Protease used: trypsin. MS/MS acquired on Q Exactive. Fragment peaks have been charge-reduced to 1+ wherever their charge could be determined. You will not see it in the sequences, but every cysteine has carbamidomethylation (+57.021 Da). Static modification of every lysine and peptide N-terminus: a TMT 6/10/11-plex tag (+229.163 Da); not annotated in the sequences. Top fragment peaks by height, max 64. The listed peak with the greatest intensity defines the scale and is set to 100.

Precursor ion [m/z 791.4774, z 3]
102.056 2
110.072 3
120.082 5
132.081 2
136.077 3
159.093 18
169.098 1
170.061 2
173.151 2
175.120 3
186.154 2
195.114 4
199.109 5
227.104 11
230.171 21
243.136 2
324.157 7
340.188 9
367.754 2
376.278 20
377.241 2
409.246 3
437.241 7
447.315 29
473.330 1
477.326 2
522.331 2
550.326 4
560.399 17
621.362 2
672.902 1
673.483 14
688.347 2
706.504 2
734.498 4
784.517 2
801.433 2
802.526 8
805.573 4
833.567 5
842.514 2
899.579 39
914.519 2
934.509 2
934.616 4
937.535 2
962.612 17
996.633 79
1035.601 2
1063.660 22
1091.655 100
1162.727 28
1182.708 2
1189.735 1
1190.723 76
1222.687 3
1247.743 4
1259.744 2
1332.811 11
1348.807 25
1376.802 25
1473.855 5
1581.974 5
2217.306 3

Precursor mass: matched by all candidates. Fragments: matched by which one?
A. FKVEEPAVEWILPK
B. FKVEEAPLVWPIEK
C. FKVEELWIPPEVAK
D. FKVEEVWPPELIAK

Choice D, FKVEEVWPPELIAK.

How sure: 0.99
Peak labels: 1091.655 -> b5; 996.633 -> y7; 1190.723 -> b6; 899.579 -> y6; 447.315 -> y2; 1162.727 -> a6; 1348.807 -> a7; 1376.802 -> b7; 1063.660 -> a5; 230.171 -> whole tag; 376.278 -> y1; 159.093 -> imm. W; 962.612 -> b4; 560.399 -> y3; 673.483 -> y4; 227.104 -> PE internal; 340.188 -> PEL internal; 802.526 -> y5; 324.157 -> PPE internal; 437.241 -> PPEL internal; 1473.855 -> b8; 120.082 -> imm. F; 833.567 -> b3; 199.109 -> PE-CO internal; 550.326 -> PPELI internal; 734.498 -> b2; 934.616 -> a4; 195.114 -> PP internal; 805.573 -> a3; 706.504 -> a2; 377.241 -> b1; 1182.708 -> y8; 784.517 -> y5-H2O; 621.362 -> PPELIA internal; 243.136 -> EL internal; 102.056 -> imm. E; 367.754 -> b2++